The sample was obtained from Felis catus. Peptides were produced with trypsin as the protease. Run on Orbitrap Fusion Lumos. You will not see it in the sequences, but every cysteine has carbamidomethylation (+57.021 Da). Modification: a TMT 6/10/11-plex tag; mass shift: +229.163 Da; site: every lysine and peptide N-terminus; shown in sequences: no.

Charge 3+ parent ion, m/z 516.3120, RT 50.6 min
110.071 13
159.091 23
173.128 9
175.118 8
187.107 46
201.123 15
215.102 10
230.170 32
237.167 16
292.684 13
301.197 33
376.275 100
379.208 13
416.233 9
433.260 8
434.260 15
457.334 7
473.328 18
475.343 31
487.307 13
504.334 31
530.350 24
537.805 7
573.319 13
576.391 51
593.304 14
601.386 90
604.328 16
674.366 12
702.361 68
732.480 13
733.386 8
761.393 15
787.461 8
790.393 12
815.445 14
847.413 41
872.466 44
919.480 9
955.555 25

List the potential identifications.
#1 AAGSGELGVTVK (99%)

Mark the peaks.
y1 (376.275); b6 (702.361); y3 (576.391); b8 (872.466); whole tag (230.170); y2 (475.343); b7 (815.445); b5 (573.319); y5 (732.480); a6 (674.366); y2-H2O (457.334)

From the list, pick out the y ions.
y1, y2, y3 and y5.

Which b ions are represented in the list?
b5, b6, b7 and b8.

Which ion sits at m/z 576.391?
Ion: y3. m/z: 576.391. Corresponds to the last 3 residues (TVK), charge 1+.

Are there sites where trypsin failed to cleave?
Count: 0.